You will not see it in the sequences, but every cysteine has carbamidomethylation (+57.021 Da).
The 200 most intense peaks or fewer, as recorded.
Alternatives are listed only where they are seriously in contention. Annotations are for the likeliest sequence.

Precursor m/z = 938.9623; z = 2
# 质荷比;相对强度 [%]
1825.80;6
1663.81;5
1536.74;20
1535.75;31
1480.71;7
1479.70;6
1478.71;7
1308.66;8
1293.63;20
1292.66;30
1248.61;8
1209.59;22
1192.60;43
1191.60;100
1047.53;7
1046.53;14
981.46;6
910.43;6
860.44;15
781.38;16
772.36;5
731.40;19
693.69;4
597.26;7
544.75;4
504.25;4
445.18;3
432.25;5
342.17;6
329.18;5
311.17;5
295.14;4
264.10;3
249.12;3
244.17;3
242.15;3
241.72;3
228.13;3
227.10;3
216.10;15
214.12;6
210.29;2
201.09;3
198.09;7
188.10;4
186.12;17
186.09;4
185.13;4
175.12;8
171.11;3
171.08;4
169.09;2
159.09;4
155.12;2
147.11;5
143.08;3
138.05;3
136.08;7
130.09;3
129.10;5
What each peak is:
m/z 1191.60: y11
m/z 1192.60: y11 iso1
m/z 1535.75: y14
m/z 1292.66: y12
m/z 186.12: a2
m/z 781.38: y7
m/z 175.12: y1
m/z 1480.71: y13 iso2
m/z 1478.71: y13
m/z 136.08: Y immonium
m/z 597.26: y5
m/z 910.43: y8
m/z 1479.70: y13 iso1
m/z 214.12: b2
m/z 981.46: y9
m/z 342.17: b3
m/z 1663.81: y15
m/z 185.13: int. LA
m/z 159.09: W immonium
m/z 228.13: int. VQ
m/z 201.09: int. AE
Candidate sequences:
#1 NVQGWTPLAEAISYGDR [0.99]
Modified residues: none
Monoisotopic mass: 1875.9115 Da
Share of listed intensity explained: 56%
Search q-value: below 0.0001
Protein: ANKRD13 (MEDL_61735, A0A8S3V596)
Position in protein: 69-85
Observed mass: 1875.910 Da
Order not fixed by the main ion series: N1-V2, P7-L8, A11-I12, S13-D16

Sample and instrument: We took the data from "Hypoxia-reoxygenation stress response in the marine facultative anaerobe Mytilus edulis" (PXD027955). This one is from Mytilus edulis. Digestive gland mitochondria; Pro-Q Diamond phosphoprotein enrichment; short SDS-PAGE, in-gel reduction, alkylation, trypsin digestion, StageTip cleanup; nano-LC reversed phase ESI-MS/MS on Q Exactive Plus, label-free. Enzymatic digestion was performed using trypsin.